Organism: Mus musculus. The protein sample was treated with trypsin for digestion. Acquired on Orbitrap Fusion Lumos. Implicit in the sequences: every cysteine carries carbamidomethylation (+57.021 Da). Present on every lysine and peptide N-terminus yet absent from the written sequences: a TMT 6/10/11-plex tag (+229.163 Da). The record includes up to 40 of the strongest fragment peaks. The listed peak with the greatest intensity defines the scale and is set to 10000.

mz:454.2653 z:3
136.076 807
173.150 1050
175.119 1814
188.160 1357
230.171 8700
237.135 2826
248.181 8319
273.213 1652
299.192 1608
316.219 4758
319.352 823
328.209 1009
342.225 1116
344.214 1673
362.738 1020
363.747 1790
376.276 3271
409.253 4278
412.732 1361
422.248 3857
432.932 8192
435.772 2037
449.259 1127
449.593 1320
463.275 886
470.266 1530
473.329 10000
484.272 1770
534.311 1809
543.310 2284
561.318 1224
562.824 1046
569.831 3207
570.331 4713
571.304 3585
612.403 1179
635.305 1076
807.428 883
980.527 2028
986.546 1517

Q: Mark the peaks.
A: tag ion (230.171), a1 (316.219), b1 (344.214), y4++ (363.747), y1 (376.276), prec-CH4SO+++ (432.932), y6++ (435.772), y2 (473.329), b3-CH4SO (484.272), b4-CH4SO (571.304), y3-NH3 (612.403), b4 (635.305)

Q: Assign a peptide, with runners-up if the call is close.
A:
  NM[Oxidation]GSPRPK, very strong

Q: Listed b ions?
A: b1 and b4.

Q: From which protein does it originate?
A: Beta-adducin (Add2, Q9QYB8), residues 452 to 459.

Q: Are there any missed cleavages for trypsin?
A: No missed cleavages.